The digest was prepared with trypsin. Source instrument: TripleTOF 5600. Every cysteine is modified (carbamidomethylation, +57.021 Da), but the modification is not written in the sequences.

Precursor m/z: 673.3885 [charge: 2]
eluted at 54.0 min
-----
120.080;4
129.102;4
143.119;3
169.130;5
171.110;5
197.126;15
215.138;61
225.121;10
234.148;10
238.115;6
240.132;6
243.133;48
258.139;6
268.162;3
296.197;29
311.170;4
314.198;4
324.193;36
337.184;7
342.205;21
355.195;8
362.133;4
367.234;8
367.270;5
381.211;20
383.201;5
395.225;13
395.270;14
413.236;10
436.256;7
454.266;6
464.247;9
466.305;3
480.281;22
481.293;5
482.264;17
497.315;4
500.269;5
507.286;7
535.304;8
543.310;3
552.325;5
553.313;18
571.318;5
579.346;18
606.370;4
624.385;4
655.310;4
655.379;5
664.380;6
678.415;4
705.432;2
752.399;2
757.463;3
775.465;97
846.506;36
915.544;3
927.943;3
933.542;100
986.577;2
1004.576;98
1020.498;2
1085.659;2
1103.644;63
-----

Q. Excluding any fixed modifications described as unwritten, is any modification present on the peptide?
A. None.

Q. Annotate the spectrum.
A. 933.542 [y9], 1004.576 [y10], 775.465 [y7], 1103.644 [y11], 215.138 [a2], 243.133 [b2], 846.506 [y8], 324.193 [b3-H2O], 296.197 [int PVV], 480.281 [y4], 342.205 [b3], 381.211 [y3], 579.346 [y5], 482.264 [b5-H2O], 197.126 [int PV], 395.225 [b4-H2O], 413.236 [b4], 234.148 [y2], 225.121 [b2-H2O], 367.234 [int APVV], 355.195 [int SAPV], 664.380 [precursor-H2O++], 571.318 [b6], 552.325 [y11++], 500.269 [b5], 678.415 [y6], 120.080 [immonium F], 129.102 [y1-H2O], 543.310 [a6], 757.463 [y7-H2O], 986.577 [y10-H2O]

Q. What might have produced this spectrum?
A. EIVASAPVVVFSK
Confidence: firm, 99%

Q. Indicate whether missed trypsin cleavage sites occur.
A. No site was missed.

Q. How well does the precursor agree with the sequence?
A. Using the theoretical m/z of 673.3899, one obtains an error of -2.1 ppm.

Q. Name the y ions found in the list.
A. y2, y3, y4, y5, y6, y7, y8, y9, y10 and y11.

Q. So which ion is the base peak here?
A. The peak at m/z 933.542 is y9: the last 9 residues (SAPVVVFSK), charge 1+.